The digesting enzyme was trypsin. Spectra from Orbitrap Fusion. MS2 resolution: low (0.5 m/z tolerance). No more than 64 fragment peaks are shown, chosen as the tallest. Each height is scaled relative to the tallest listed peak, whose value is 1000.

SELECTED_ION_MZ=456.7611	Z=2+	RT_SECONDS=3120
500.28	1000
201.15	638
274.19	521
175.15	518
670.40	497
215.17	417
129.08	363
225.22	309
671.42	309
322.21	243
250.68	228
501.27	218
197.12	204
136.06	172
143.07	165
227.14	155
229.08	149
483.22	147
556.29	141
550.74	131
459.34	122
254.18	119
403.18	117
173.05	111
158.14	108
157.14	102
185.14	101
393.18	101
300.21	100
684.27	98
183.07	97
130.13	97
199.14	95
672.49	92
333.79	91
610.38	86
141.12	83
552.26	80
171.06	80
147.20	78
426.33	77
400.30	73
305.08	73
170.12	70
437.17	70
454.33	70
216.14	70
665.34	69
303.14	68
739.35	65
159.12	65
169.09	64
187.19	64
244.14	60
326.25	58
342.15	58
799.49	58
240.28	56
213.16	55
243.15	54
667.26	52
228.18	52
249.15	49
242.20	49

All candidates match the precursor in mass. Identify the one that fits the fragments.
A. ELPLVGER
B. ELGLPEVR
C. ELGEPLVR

(B)
Compare the matched b and y ions: 4 for A, 8 for B and 6 for C.

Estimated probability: 0.99
Identified fragments:
| m/z | ion |
|---|---|
| 157.14 | y1-H2O+ |
| 158.14 | y1-NH3+ |
| 175.15 | y1+ |
| 215.17 | a2+ |
| 225.22 | b2-H2O+ |
| 243.15 | b2+ |
| 250.68 | y4++ |
| 274.19 | y2+ |
| 300.21 | b3+ |
| 403.18 | y3+ |
| 483.22 | y4-NH3+ |
| 500.28 | y4+ |
| 501.27 | y4+ iso1 |
| 670.40 | y6+ |